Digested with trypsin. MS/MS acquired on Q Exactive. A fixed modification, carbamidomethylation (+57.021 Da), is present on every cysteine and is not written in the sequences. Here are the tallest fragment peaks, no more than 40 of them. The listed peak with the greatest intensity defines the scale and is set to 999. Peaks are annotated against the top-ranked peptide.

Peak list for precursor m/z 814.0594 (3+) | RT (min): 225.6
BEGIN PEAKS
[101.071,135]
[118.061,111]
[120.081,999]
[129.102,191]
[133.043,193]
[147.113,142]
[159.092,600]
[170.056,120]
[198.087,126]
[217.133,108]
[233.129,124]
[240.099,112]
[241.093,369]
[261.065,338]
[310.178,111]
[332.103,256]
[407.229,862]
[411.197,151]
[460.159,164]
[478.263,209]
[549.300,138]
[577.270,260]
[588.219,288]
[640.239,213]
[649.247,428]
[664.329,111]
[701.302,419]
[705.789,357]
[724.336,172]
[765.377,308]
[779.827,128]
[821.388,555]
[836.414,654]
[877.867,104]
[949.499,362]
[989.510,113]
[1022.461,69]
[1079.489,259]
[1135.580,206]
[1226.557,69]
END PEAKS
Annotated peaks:
101.071	immonium Q
120.081	immonium F
129.102	y1-H2O
133.043	immonium C(cam)
147.113	y1
159.092	immonium W
261.065	b2
310.178	y2
332.103	b3
407.229	y3
460.159	b4
478.263	y4
549.300	y5
588.219	b5
664.329	y6
701.302	b6
765.377	y7
836.414	y8
949.499	y9
1135.580	y10
Matches:
1) (carb)-GCAQQLFTVEQWLATDAAPYK - probable
Modified residues: carbamylation on the N-terminus
Chemical formula: C109H162N28O34S
Precursor neutral mass: 2439.156 Da
Order not shown by the fragments: G1-C2, F7-Q11